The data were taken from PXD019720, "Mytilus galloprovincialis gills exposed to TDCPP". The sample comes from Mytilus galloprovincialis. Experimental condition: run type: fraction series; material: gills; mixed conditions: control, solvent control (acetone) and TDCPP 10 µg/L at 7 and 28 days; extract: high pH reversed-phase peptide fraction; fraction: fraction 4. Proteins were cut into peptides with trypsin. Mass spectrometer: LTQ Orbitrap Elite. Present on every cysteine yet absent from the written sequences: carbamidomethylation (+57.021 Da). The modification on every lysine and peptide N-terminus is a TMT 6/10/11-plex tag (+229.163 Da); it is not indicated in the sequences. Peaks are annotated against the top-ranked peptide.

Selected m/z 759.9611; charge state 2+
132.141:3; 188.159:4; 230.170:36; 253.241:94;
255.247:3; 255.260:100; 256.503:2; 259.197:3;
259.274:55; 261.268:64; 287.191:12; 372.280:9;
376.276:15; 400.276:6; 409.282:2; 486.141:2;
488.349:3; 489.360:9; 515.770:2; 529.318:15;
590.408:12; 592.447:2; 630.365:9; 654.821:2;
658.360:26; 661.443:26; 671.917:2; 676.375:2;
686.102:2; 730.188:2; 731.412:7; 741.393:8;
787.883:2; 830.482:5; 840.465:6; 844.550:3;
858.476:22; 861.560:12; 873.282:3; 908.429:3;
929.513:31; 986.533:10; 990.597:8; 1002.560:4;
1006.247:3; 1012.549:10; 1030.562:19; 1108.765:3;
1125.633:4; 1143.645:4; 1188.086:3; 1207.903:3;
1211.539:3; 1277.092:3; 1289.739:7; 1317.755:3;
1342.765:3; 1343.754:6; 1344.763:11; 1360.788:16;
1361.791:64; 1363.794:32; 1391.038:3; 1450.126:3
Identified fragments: 376.276: y1 +K, 489.360: y2 +L, 590.408: y3 +T, 661.443: y4 +A, 861.560: y6 +TV, 990.597: y7 +E, 287.191: b1 +G, 400.276: b2 +L, 529.318: b3 +E, 658.360: b4 +E, 858.476: b6 +TV, 929.513: b7 +A, 1030.562: b8 +T, 1143.645: b9 +L, 741.393: b5-H2O, 840.465: b6-H2O, 1012.549: b8-H2O, 1125.633: b9-H2O, 259.197: a1, 372.280: a2, 630.365: a4, 830.482: a6, 1002.560: a8, 230.170: intact tag
Candidates, best first: {"GLEETVATLK": "99%"}
Mods: only the fixed ones
Calculated monoisotopic mass: 1517.9071 Da
Share of listed intensity explained: 36%
Cleavages seen: 8 of 9
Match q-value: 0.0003